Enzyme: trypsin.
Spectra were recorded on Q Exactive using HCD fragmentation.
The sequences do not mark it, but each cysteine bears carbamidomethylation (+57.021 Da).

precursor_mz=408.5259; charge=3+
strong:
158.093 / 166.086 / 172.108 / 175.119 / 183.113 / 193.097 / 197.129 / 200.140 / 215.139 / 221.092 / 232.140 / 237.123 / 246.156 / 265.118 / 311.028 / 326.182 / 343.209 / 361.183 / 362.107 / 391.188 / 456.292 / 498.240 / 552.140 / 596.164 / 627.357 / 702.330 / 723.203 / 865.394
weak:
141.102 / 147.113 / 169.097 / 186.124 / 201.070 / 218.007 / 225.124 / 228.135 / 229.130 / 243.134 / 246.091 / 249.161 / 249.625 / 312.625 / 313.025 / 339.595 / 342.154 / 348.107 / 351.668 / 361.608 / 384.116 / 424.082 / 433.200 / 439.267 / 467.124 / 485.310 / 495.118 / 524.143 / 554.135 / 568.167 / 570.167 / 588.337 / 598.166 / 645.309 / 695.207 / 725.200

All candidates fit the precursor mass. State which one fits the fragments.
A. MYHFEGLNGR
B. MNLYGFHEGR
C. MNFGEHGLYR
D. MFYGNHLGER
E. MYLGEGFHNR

B, peptide MNLYGFHEGR. Looking at matched b and y ions, we get 2 for A, 11 for B, 2 for C, 2 for D and 1 for E.

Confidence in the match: 99%
Assignments: y1 (175.12), y6 (702.33), y7 (865.39), y4 (498.24), y2 (232.14), y3 (361.18), y1-NH3 (158.09), y7(2+) (433.20), b2 (246.09), y4(2+) (249.63), y6(2+) (351.67), y5 (645.31), int GFH (342.15)